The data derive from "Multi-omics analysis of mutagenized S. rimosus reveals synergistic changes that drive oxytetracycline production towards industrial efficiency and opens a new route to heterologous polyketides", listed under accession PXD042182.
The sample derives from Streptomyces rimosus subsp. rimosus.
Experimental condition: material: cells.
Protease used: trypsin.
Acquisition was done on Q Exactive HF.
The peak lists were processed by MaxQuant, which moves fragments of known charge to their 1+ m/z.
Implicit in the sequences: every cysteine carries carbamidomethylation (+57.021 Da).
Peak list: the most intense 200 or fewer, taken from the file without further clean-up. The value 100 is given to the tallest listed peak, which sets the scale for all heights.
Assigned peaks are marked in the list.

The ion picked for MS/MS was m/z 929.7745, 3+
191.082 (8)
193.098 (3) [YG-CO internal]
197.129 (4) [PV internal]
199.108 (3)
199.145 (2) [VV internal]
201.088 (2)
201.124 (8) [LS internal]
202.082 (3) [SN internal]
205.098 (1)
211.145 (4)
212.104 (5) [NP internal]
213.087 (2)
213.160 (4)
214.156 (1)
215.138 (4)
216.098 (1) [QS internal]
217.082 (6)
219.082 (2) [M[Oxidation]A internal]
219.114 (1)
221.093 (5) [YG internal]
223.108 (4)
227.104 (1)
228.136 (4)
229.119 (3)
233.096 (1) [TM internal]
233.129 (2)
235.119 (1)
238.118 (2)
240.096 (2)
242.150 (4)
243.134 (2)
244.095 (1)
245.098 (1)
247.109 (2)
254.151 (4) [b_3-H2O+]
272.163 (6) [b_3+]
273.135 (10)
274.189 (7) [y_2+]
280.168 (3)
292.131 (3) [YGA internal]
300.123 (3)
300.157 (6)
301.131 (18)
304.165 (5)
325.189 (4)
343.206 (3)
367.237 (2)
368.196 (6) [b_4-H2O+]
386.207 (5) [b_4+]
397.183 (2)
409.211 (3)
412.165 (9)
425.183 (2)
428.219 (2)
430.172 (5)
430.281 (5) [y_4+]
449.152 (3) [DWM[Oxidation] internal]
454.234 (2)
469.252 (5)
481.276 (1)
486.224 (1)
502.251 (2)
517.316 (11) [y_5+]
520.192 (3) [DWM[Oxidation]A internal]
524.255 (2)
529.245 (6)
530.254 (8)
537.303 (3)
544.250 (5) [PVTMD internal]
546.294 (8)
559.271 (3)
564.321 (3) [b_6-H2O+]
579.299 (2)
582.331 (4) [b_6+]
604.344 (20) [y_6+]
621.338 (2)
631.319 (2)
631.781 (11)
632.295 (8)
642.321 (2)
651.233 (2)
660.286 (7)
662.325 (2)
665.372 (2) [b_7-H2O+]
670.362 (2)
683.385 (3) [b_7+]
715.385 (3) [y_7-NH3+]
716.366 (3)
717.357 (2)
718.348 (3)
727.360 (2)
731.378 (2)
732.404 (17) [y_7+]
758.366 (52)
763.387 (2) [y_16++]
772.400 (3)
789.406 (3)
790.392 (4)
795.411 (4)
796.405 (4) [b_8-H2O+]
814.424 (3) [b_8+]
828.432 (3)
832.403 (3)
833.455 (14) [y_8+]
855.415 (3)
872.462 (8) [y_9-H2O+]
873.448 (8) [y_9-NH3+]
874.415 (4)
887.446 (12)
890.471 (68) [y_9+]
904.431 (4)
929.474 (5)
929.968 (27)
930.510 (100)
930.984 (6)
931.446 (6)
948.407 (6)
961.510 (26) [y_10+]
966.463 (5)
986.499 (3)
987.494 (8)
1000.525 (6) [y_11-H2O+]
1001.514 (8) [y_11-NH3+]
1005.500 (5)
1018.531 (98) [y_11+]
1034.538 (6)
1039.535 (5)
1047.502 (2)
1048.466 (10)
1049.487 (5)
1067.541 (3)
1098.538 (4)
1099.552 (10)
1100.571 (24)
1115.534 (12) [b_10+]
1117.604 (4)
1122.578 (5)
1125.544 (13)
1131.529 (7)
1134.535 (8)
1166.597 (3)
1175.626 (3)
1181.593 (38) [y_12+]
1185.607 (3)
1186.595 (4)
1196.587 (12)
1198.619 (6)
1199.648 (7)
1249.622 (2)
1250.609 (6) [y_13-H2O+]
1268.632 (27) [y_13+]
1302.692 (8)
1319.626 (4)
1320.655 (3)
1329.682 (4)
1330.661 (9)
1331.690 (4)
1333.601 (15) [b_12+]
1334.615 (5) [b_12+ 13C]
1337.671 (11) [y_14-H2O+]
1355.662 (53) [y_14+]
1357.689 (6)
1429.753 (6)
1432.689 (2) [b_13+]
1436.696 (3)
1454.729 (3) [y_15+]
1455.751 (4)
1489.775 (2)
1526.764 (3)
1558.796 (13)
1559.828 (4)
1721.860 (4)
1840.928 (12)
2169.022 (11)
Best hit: ALSNPVTMDWM[Oxidation]AVSSYGAGTQSSGVVR (85%); else ALSNPVTM[Oxidation]DWMAVSSYGAGTQSSGVVR (10%)
The doubt is over which residue is modified.
Modified residues: oxidation on M11
Chemical formula: C118H187N33O41S2
Precursor mass error: +0.5 ppm
Explained intensity: 43%
Backbone bonds with an ion: 20 of 26
From protein: Hypoxanthine phosphoribosyltransferase (hpt, A0ABY3Z0T1)
Residues: 72-98
Taxon: Streptomyces rimosus
Measured neutral mass: 2786.302 Da
Order not fixed by the main ion series: A1-S3, P5-V6, D9-W10, G24-V25, V26-R27